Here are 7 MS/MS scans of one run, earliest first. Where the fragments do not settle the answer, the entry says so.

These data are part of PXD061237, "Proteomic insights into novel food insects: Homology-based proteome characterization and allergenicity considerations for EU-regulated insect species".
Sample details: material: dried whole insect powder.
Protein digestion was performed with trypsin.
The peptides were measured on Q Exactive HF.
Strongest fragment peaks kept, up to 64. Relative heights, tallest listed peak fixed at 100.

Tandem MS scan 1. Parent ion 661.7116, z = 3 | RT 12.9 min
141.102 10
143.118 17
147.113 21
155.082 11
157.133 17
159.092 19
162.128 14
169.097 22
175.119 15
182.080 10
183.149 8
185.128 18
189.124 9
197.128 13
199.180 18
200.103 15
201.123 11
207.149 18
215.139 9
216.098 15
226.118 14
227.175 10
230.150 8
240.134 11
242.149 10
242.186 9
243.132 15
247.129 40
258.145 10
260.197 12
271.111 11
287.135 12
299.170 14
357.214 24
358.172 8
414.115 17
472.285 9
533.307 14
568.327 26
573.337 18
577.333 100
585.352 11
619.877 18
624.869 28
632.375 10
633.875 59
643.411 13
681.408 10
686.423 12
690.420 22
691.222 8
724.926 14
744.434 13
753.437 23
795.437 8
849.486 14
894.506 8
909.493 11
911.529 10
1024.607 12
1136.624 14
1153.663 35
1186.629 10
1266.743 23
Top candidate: QAVITRELIEIISGAAALD
Certainty: high, 90%
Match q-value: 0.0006
Fragment annotation: b10(2+) 577.333, b11(2+) 633.875, y2 247.129, b10 1153.663, b11-18(2+) 624.869, b10-18(2+) 568.327, b11 1266.743, b14-18(2+) 753.437, b12(2+) 690.420, int(AL) 185.128, int(LI-28) 199.180, int(AL-28) 157.133, int(EL) 243.132, b2 200.103, int(SGA) 216.098, b3 299.170, b10-17 1136.624, b13-18(2+) 724.926, int(IT-18) 197.128, b9 1024.607, int(SGAA) 287.135, int(ISG-18) 240.134, int(IS) 201.123, b12-18(2+) 681.408, b8 911.529, int(LI) 227.175, int(ISG) 258.145, int(IT) 215.139, b8-17 894.506

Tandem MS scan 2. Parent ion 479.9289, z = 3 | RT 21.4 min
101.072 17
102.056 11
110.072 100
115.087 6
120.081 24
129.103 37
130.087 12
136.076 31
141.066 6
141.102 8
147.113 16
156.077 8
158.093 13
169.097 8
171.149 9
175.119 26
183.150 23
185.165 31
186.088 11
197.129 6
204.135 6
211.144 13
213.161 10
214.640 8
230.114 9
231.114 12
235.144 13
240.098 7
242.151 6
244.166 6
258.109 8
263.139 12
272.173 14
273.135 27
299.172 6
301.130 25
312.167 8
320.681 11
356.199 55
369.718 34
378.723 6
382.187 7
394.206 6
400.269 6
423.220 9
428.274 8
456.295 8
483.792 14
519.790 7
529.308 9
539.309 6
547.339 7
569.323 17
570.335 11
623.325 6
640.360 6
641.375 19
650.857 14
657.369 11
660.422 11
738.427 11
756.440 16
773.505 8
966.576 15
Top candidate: SANILLDPNDIPR
Certainty: moderate, 70%
Lower-ranked matches: something else (very low, 30%)
Fragment annotation: y6(2+) 356.199, y1 175.119, y2 272.173, y1-17 158.093, y11(2+) 640.360, b2-18 141.066

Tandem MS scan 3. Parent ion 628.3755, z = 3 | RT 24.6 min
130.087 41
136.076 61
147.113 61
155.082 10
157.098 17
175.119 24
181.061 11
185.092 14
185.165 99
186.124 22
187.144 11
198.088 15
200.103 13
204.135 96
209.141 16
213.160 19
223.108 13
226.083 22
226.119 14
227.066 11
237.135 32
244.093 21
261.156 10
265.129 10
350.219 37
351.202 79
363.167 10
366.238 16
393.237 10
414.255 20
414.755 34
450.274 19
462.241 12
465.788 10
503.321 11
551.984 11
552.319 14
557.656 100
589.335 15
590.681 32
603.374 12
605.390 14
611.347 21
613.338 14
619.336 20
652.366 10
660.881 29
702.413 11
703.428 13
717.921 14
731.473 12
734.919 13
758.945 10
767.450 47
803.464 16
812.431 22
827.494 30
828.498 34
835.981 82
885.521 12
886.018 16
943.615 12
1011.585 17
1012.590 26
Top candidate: IVHVRPLKQAQYVFGK
Certainty: very high, 99%
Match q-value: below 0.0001
Fragment annotation: y14(3+) 557.656, a2 185.165, y2 204.135, y14(2+) 835.981, y3 351.202, Y immonium 136.076, y1 147.113, y13(2+) 767.450, y1-17 130.087, b3 350.219, y15(3+) 590.681, int(VH) 237.135, y7 812.431, y2-18 186.124, b2 213.160, y4 450.274, int(VH-28) 209.141, y15(2+) iso1 886.018, y12(2+) 717.921, b5 605.390, y5 613.338, int(QA) 200.103, y15(2+) 885.521, b8 943.615, int(HVR) 393.237, int(AQY) 363.167

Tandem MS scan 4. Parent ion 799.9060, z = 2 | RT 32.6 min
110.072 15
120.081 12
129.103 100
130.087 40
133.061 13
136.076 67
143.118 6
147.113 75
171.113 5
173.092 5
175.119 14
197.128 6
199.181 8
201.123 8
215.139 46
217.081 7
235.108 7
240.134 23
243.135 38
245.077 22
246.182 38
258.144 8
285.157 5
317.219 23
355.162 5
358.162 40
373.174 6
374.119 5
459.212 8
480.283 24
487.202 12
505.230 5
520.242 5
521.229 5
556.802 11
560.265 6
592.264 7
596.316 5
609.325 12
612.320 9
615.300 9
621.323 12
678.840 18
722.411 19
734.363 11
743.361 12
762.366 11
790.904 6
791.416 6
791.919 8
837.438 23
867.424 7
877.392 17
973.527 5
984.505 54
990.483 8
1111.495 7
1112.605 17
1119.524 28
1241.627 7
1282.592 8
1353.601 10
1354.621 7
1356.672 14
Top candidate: LEDEKFDLEYAVK
Certainty: very high, 99%
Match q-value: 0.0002
Fragment annotation: y1-18 129.103, y1 147.113, Y immonium 136.076, y8 984.505, a2 215.139, b3 358.162, y1-17 130.087, b2 243.135, y2 246.182, b9 1119.524, y4 480.283, y7 837.438, int(EK-18) 240.134, y3 317.219, int(ED) 245.077, y6 722.411, y11(2+) 678.840, y9 1112.605, b7 877.392, y11 1356.672, y12(2+) 743.361, F immonium 120.081, y10(2+) 621.323, b4 487.202, y5 609.325, b6 762.366, y9(2+) 556.802, y12-18(2+) 734.363, b5 615.300, y10-18(2+) 612.320, b8 990.483, b10 1282.592, a4 459.212, int(EK) 258.144, int(YA) 235.108, int(ED-28) 217.081, b6-17(2+) 373.174, int(AV-28) 143.118, parent-18(2+) 790.904, b9(2+) 560.265, int(DEKF) 520.242, int(FDLE) 505.230, int(AV) 171.113, int(DLEY) 521.229, int(EDE) 374.119

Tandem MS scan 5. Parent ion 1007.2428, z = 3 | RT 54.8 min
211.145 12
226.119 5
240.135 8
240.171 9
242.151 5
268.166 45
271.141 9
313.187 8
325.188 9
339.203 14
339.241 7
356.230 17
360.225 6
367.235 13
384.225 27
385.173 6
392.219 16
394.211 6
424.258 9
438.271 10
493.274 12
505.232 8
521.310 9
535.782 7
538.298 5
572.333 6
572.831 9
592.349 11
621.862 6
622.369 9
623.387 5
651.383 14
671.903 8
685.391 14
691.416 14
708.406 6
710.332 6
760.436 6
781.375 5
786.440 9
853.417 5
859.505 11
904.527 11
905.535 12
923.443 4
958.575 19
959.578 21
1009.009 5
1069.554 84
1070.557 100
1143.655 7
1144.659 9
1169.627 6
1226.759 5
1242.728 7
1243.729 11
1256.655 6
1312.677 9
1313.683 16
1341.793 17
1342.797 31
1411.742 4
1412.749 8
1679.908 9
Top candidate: AAAGLPAVGPVPAAVVPAVVGSVPADTPEVAAAK
Certainty: high, 90%
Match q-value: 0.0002
Fragment annotation: y11 iso1 1070.557, y11 1069.554, int(GLP) 268.166, b5 384.225, a5 356.230, b16 1341.793, b8 651.383, y7 685.391, int(AGLP) 339.203, int(AVVP) 367.235, b11 iso1 905.535, b11 904.527, b15 iso1 1243.729, int(PAAVV) 438.271, y14 1312.677, int(PAVG) 325.188, int(PAVGPV) 521.310, y8 786.440, int(PAVVG) 424.258, b14 iso1 1144.659, b4 271.141, int(AAGL) 313.187, int(PAA) 240.135, b15 1242.728, b14 1143.655, int(PADT) 385.173, y4 360.225, b9 708.406, a8 623.387, int(AGL) 242.151, y15 1411.742

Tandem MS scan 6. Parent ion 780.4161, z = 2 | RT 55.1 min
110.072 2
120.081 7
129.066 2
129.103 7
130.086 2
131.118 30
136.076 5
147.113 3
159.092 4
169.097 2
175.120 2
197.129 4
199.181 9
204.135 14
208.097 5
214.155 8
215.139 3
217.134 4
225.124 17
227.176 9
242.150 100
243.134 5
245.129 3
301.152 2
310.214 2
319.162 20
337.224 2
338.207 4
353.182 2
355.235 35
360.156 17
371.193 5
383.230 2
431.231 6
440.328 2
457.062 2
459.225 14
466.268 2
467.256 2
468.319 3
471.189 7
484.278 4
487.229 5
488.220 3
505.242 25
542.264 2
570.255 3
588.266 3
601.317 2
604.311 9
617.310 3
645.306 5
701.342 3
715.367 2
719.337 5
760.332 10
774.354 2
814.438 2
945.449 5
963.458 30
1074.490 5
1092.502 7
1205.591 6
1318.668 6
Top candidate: LQLLEPFDVWDGK
Certainty: very high, 99%
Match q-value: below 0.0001
Fragment annotation: b2 242.150, b3 355.235, y8 963.458, y4 505.242, y3 319.162, b2-17 225.124, int(PFD) 360.156, int(PFDV) 459.225, y2 204.135, int(PFDVWD) 760.332, int(LL-28) 199.181, y5 604.311, int(LL) 227.176, a2 214.155, F immonium 120.081, y9 1092.502, y1-18 129.103, y11 1318.668, y10 1205.591, int(PFDVW) 645.306, int(LE) 243.134, y6 719.337, y9-18 1074.490, y8-18 945.449, y4-18 487.229, b3-17 338.207, int(QLLE) 484.278, W immonium 159.092, int(PF-28) 217.134, y1 147.113, b4 468.319, int(PF) 245.129, int(LE-28) 215.139, y3-18 301.152, b3-18 337.224, y1-17 130.086

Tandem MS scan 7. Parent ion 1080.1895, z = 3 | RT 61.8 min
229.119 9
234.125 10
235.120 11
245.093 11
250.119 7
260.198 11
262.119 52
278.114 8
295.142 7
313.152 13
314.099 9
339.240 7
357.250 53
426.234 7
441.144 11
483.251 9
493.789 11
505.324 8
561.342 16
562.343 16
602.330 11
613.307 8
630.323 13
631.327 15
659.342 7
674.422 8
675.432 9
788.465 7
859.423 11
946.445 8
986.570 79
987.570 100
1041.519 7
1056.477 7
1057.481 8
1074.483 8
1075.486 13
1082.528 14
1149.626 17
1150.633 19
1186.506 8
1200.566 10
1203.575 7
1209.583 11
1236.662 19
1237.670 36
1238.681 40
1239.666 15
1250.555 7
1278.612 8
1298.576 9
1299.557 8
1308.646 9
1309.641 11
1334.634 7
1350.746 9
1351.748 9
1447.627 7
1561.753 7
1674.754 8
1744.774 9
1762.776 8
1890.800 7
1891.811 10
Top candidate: FNYDFEPHFTFLDSELSYPTNLGFPLK
Certainty: high, 90%
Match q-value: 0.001
Fragment annotation: y9 986.570, y3 357.250, b2 262.119, y11 1236.662, y10 iso1 1150.633, y10 1149.626, y5 561.342, int(PTNLGF) 630.323, int(PTN) 313.152, y9(2+) 493.789, b2-17 245.093, y2 260.198, a2 234.125, y6 674.422, int(PTN-18) 295.142, int(PTNL) 426.234, y3-18 339.240, y7 788.465